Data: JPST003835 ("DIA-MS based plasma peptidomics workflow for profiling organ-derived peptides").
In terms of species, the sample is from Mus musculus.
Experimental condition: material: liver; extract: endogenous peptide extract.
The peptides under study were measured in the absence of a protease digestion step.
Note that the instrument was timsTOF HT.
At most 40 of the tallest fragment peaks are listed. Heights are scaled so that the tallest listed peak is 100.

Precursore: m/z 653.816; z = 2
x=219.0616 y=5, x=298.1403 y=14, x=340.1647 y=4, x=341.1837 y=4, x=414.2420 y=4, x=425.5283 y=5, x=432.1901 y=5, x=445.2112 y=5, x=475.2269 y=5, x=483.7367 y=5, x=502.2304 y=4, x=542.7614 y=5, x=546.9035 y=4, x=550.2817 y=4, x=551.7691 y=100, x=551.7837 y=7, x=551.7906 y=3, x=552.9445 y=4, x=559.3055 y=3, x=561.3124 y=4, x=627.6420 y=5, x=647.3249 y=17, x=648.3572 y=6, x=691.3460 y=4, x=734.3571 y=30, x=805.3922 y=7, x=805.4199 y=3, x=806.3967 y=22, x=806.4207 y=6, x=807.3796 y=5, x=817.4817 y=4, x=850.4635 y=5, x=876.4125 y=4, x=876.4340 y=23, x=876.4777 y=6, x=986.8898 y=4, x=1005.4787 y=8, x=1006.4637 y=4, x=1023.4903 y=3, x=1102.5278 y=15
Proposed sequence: GFPEAASSFRTH 99%
Formula: C58H83N17O18
Calculated monoisotopic mass: 1305.6102 Da
Intensity explained: 61%
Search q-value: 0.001
Species: Mus musculus
Measured neutral mass: 1305.617 Da
Residues whose order the peaks leave open: G1-F2, S8-H12
Assignments:
x=219.0616 y=5 (?), x=298.1403 y=14 (int PEA), x=340.1647 y=4 (?), x=341.1837 y=4 (?), x=414.2420 y=4 (?), x=425.5283 y=5 (?), x=432.1901 y=5 (?), x=445.2112 y=5 (int FPEA), x=475.2269 y=5 (?), x=483.7367 y=5 (?), x=502.2304 y=4 (b5), x=542.7614 y=5 (y10-H2O++), x=546.9035 y=4 (?), x=550.2817 y=4 (?), x=551.7691 y=100 (y10++), x=551.7837 y=7 (?), x=551.7906 y=3 (?), x=552.9445 y=4 (?), x=559.3055 y=3 (?), x=561.3124 y=4 (?), x=627.6420 y=5 (?), x=647.3249 y=17 (y5), x=648.3572 y=6 (?), x=691.3460 y=4 (?), x=734.3571 y=30 (y6), x=805.3922 y=7 (y7), x=805.4199 y=3 (?), x=806.3967 y=22 (?), x=806.4207 y=6 (?), x=807.3796 y=5 (?), x=817.4817 y=4 (?), x=850.4635 y=5 (?), x=876.4125 y=4 (?), x=876.4340 y=23 (y8), x=876.4777 y=6 (?), x=986.8898 y=4 (?), x=1005.4787 y=8 (y9), x=1006.4637 y=4 (?), x=1023.4903 y=3 (?), x=1102.5278 y=15 (y10)